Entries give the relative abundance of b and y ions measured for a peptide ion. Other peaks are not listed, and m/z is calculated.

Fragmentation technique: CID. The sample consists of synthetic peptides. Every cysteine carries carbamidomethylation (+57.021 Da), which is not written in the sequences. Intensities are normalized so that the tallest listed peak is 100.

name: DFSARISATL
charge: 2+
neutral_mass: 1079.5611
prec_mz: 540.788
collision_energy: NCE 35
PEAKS
233.150 -> 30.96 [y2]
263.103 -> 21.24 [b2]
304.187 -> 22.95 [y3]
350.135 -> 6.13 [b3]
366.224 -> 0.54 [y7^2]
389.198 -> 0.75 [b7^2]
391.219 -> 9.65 [y4]
409.740 -> 11.85 [y8^2]
421.172 -> 1.59 [b4]
424.717 -> 2.30 [b8^2]
475.241 -> 100.00 [b9^2]
483.274 -> 2.24 [y9^2]
504.303 -> 15.15 [y5]
577.273 -> 14.88 [b5]
660.404 -> 8.92 [y6]
690.357 -> 24.79 [b6]
731.441 -> 10.13 [y7]
777.389 -> 63.28 [b7]
818.473 -> 59.38 [y8]
848.426 -> 56.05 [b8]
949.474 -> 31.96 [b9]
965.541 -> 0.07 [y9]
END

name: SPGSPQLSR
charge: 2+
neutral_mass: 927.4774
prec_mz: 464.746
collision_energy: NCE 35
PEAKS
175.119 -> 1.31 [y1]
185.092 -> 9.47 [b2]
242.114 -> 12.36 [b3]
252.150 -> 0.18 [y4^2]
262.151 -> 5.06 [y2]
300.677 -> 25.12 [y5^2]
329.146 -> 29.98 [b4]
344.193 -> 4.11 [y6^2]
372.704 -> 1.49 [y7^2]
375.235 -> 4.55 [y3]
421.230 -> 48.12 [y8^2]
426.198 -> 1.99 [b5]
503.294 -> 3.25 [y4]
554.257 -> 1.00 [b6]
600.346 -> 100.00 [y5]
667.341 -> 1.74 [b7]
687.378 -> 26.90 [y6]
744.400 -> 38.06 [y7]
754.373 -> 0.82 [b8]
841.453 -> 1.98 [y8]
END

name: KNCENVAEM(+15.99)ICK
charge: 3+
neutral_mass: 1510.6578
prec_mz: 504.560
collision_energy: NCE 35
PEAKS
147.113 -> 6.12 [y1]
243.145 -> 0.45 [b2]
266.613 -> 0.41 [b4^2]
284.135 -> 2.52 [y4^2]
307.143 -> 11.87 [y2]
323.634 -> 8.94 [b5^2]
348.656 -> 7.98 [y5^2]
373.169 -> 55.66 [b6^2]
384.175 -> 43.16 [y6^2]
403.176 -> 0.69 [b3]
408.687 -> 50.63 [b7^2]
420.228 -> 8.64 [y3]
433.709 -> 5.46 [y7^2]
473.208 -> 13.66 [b8^2]
532.218 -> 1.98 [b4]
546.726 -> 10.38 [b9^2]
555.252 -> 0.16 [y9^2]
567.263 -> 16.04 [y4]
603.268 -> 18.58 [b10^2]
635.267 -> 1.20 [y10^2]
646.261 -> 27.03 [b5]
683.283 -> 100.00 [b11^2]
696.305 -> 55.08 [y5]
745.330 -> 35.57 [b6]
767.343 -> 68.95 [y6]
816.367 -> 6.61 [b7]
866.411 -> 1.94 [y7]
945.409 -> 0.59 [b8]
1092.445 -> 0.27 [b9]
END

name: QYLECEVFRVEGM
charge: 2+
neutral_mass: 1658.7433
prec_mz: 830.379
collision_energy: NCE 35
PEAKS
292.129 -> 4.31 [b2]
336.122 -> 4.16 [y3]
405.213 -> 5.20 [b3]
419.218 -> 1.33 [y7^2]
435.191 -> 6.62 [y4]
534.256 -> 4.07 [b4]
563.755 -> 2.13 [y9^2]
591.292 -> 37.82 [y5]
613.287 -> 9.53 [b9^2]
628.276 -> 3.23 [y10^2]
662.821 -> 12.40 [b10^2]
684.818 -> 3.74 [y11^2]
694.286 -> 3.51 [b5]
727.343 -> 100.00 [b11^2]
738.360 -> 34.74 [y6]
755.853 -> 22.80 [b12^2]
766.350 -> 2.93 [y12^2]
823.329 -> 2.09 [b6]
837.429 -> 7.89 [y7]
922.398 -> 11.11 [b7]
966.471 -> 8.12 [y8]
1069.466 -> 15.50 [b8]
1126.502 -> 19.62 [y9]
1225.567 -> 15.61 [b9]
1255.545 -> 12.34 [y10]
1324.635 -> 21.68 [b10]
1368.629 -> 13.12 [y11]
1453.678 -> 1.64 [b11]
1510.699 -> 0.28 [b12]
1531.692 -> 0.57 [y12]
END

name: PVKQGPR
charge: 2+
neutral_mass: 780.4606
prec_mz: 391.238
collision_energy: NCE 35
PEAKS
175.119 -> 9.47 [y1]
197.128 -> 21.79 [b2]
227.145 -> 1.47 [b4^2]
229.130 -> 0.44 [y4^2]
255.655 -> 13.92 [b5^2]
272.172 -> 3.49 [y2]
293.177 -> 27.34 [y5^2]
304.182 -> 0.74 [b6^2]
325.223 -> 7.22 [b3]
329.193 -> 25.15 [y3]
342.711 -> 15.26 [y6^2]
453.282 -> 12.26 [b4]
457.252 -> 50.63 [y4]
510.303 -> 1.33 [b5]
585.347 -> 100.00 [y5]
607.356 -> 3.34 [b6]
684.415 -> 10.55 [y6]
END

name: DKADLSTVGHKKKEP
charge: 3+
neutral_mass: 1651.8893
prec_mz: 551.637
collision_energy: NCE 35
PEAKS
187.108 -> 0.18 [y3^2]
215.600 -> 0.09 [b4^2]
244.129 -> 4.16 [b2]
245.113 -> 2.01 [y2]
251.155 -> 0.50 [y4^2]
272.142 -> 0.57 [b5^2]
315.166 -> 3.40 [b3]
315.203 -> 3.40 [y5^2]
366.182 -> 0.34 [b7^2]
373.208 -> 2.58 [y3]
383.732 -> 2.46 [y6^2]
412.243 -> 2.13 [y7^2]
415.716 -> 0.73 [b8^2]
430.193 -> 4.25 [b4]
444.227 -> 1.75 [b9^2]
461.777 -> 2.70 [y8^2]
501.303 -> 7.65 [y4]
512.757 -> 49.10 [b10^2]
543.277 -> 4.64 [b5]
555.817 -> 0.84 [y10^2]
576.804 -> 2.53 [b11^2]
612.359 -> 20.30 [y11^2]
629.398 -> 4.16 [y5]
630.309 -> 2.08 [b6]
640.852 -> 5.04 [b12^2]
669.872 -> 16.21 [y12^2]
704.899 -> 9.35 [b13^2]
705.391 -> 100.00 [y13^2]
731.357 -> 0.98 [b7]
766.457 -> 1.18 [y6]
769.420 -> 23.01 [b14^2]
769.438 -> 23.01 [y14^2]
823.478 -> 2.23 [y7]
830.425 -> 0.59 [b8]
887.447 -> 1.06 [b9]
922.547 -> 0.64 [y8]
1023.595 -> 0.05 [y9]
1024.506 -> 0.78 [b10]
1110.627 -> 0.20 [y10]
1152.601 -> 0.43 [b11]
1223.711 -> 0.20 [y11]
1280.696 -> 0.42 [b12]
END

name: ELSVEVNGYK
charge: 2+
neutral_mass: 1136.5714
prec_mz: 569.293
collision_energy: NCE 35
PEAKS
243.134 -> 5.15 [b2]
290.658 -> 0.03 [y5^2]
310.176 -> 2.13 [y2]
330.166 -> 1.45 [b3]
355.179 -> 0.36 [y6^2]
367.198 -> 10.39 [y3]
404.714 -> 3.03 [y7^2]
429.234 -> 1.43 [b4]
448.230 -> 12.32 [y8^2]
481.241 -> 30.44 [y4]
504.772 -> 1.53 [y9^2]
558.277 -> 1.59 [b5]
580.309 -> 40.43 [y5]
657.345 -> 0.92 [b6]
709.352 -> 100.00 [y6]
771.388 -> 1.54 [b7]
808.420 -> 12.17 [y7]
828.410 -> 0.34 [b8]
895.452 -> 29.98 [y8]
991.473 -> 1.26 [b9]
1008.536 -> 0.13 [y9]
END

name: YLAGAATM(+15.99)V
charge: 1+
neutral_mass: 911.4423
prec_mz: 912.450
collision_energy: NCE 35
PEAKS
265.122 -> 5.63 [y2]
277.155 -> 1.20 [b2]
348.192 -> 5.90 [b3]
366.169 -> 34.28 [y3]
405.213 -> 3.21 [b4]
437.206 -> 34.35 [y4]
476.250 -> 20.46 [b5]
508.244 -> 11.46 [y5]
547.287 -> 86.91 [b6]
565.265 -> 51.27 [y6]
636.302 -> 94.73 [y7]
648.335 -> 48.10 [b7]
749.386 -> 10.23 [y8]
795.371 -> 100.00 [b8]
END

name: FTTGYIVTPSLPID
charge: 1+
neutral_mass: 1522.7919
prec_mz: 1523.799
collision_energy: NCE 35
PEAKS
457.266 -> 0.54 [y4]
544.298 -> 0.60 [y5]
570.256 -> 0.48 [b5]
641.350 -> 41.14 [y6]
683.340 -> 3.00 [b6]
742.398 -> 27.83 [y7]
782.408 -> 4.95 [b7]
841.467 -> 8.81 [y8]
883.456 -> 17.90 [b8]
954.551 -> 3.88 [y9]
980.509 -> 10.08 [b9]
1067.541 -> 12.10 [b10]
1117.614 -> 1.05 [y10]
1174.635 -> 1.20 [y11]
1180.625 -> 100.00 [b11]
1275.683 -> 1.69 [y12]
1277.678 -> 2.47 [b12]
1390.762 -> 18.47 [b13]
END